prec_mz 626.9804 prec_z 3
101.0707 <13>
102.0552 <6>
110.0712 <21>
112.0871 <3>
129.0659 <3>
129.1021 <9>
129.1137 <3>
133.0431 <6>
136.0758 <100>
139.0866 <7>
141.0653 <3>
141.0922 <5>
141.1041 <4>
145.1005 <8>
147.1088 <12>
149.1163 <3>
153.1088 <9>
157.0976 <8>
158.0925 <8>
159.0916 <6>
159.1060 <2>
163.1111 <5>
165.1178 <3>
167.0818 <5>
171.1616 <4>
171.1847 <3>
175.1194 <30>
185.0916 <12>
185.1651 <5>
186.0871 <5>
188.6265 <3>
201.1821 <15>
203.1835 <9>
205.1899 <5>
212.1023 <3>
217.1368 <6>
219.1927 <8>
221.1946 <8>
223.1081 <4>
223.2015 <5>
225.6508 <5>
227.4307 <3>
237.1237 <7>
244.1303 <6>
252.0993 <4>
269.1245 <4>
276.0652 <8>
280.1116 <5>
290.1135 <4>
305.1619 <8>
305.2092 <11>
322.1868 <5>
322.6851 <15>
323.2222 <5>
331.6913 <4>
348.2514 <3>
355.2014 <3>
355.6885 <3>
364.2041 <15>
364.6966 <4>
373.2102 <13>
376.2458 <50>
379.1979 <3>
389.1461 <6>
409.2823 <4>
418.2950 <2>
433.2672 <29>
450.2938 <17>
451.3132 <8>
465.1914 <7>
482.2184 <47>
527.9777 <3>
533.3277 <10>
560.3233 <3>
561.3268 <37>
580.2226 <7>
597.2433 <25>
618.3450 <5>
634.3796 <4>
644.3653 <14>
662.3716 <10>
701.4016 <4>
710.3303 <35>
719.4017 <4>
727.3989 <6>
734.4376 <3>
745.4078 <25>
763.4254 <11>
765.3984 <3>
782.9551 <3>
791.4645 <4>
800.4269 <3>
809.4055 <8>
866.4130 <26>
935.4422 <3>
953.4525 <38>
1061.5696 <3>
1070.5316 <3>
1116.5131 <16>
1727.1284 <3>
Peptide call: (+304.21)-AGQTTYSGVIDC(+57.02)FR, 99%
PTMs: an iTRAQ 8-plex tag on the N-terminus and carbamidomethylation on C12; Molecular formula: C74[13C]7H127N22[15N]O26S; Mass error: -2.9 ppm; Bonds covered: 13 of 13; Observed mass: 1877.919 Da; Order not fixed by the main ion series: none
Peak identities:
175.1194 → y1
322.1868 → y2
482.2184 → y3
597.2433 → y4
710.3303 → y5
809.4055 → y6
866.4130 → y7
953.4525 → y8
1116.5131 → y9
376.2458 → b1
433.2672 → b2
561.3268 → b3
662.3716 → b4
763.4254 → b5
1070.5316 → b8
158.0925 → y1-NH3
305.1619 → y2-NH3
465.1914 → y3-NH3
580.2226 → y4-NH3
935.4422 → y8-H2O
644.3653 → b4-H2O
745.4078 → b5-H2O
348.2514 → a1
533.3277 → a3
634.3796 → a4
129.1021 → int GV-CO
157.0976 → int GV
186.0871 → int GQ
244.1303 → int SGV
276.0652 → int DC(+57.02)
389.1461 → int IDC(+57.02)
101.0707 → imm(Q)
112.0871 → imm(R-NH3)
129.1137 → imm(R)
133.0431 → imm(C(cam))
136.0758 → imm(Y)

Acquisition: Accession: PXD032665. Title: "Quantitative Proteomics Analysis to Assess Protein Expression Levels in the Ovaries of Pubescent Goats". Species: Capra hircus. Experimental condition: strain: Anhui white goat; material: ovary; itraq mix: prepubertal and pubertal ovaries. For digestion, trypsin was used. Run on Q Exactive HF.